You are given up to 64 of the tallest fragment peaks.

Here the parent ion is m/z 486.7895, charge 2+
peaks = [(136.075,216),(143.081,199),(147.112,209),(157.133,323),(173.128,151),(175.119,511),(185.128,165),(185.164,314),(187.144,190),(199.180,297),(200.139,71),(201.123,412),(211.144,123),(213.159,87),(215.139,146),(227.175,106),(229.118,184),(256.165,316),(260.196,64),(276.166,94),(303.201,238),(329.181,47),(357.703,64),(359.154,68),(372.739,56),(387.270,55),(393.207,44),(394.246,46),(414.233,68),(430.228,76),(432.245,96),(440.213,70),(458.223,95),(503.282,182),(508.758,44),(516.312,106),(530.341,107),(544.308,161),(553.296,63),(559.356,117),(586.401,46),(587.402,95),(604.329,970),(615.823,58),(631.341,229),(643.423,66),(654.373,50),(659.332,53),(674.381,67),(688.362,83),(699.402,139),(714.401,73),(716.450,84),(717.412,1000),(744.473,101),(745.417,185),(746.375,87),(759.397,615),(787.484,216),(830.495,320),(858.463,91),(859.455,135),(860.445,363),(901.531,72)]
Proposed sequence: AAILTAEGVK
Estimated confidence: very strong
Modifications: none
Error: -0.7 ppm
Neutral mass: 971.564 Da
Stretches of unproven order: G8-V9
Peak assignments: 143.081 is b2, 147.112 is y1, 256.165 is b3, 303.201 is y3, 359.154 is internal TAEG, 414.233 is y4-H2O, 432.245 is y4, 503.282 is y5, 604.329 is y6, 699.402 is y7-H2O, 717.412 is y7, 830.495 is y8, 901.531 is y9

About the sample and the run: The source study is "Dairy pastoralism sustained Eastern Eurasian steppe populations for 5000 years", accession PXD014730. Experimental condition: organism: Homo sapiens (ancient); material: dental calculus; extract: demineralized, SP3 protein extraction. Digestion enzyme: trypsin. The instrument in this experiment was Q Exactive.